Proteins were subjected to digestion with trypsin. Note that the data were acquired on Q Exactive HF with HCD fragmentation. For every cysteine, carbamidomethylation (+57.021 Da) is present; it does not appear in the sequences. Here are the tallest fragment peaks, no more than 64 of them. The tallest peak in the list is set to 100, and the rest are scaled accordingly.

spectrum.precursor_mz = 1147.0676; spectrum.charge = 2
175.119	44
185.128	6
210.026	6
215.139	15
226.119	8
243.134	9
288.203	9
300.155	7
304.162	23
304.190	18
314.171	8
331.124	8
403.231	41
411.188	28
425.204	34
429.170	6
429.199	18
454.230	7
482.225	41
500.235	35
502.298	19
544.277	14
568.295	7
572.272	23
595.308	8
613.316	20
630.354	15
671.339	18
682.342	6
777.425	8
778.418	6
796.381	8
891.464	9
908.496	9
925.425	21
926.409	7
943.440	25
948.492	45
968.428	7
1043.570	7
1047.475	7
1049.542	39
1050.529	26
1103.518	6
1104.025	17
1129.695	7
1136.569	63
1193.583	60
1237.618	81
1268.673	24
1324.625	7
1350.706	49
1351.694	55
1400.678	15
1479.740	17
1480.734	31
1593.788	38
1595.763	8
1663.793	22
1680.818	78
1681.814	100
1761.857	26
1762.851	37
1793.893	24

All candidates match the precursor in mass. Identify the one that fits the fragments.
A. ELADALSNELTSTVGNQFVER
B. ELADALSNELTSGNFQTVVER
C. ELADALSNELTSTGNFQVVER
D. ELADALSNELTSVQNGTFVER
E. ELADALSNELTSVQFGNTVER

Select C (ELADALSNELTSTGNFQVVER).

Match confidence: high
Peak annotations:
y_1 175.12
int(LA) 185.13
a_2 215.14
b_2 243.13
int(LAD) 300.16
y_2 304.16
b_3 314.17
int(SNE) 331.12
y_3 403.23
b_4-H2O 411.19
b_4 429.20
b_5-H2O 482.23
b_5 500.24
y_4 502.30
b_6-H2O 595.31
b_6 613.32
y_5 630.35
b_7-H2O 682.34
y_6 777.43
b_8-H2O 796.38
y_7 891.46
b_9-H2O 925.43
b_9-NH3 926.41
b_9 943.44
y_8 948.49
y_9 1049.54
y_10 1136.57
y_11 1237.62
y_12 1350.71
y_13 1479.74
y_14 1593.79
b_16 1663.79
y_15 1680.82
y_15 13C 1681.81
y_16 1793.89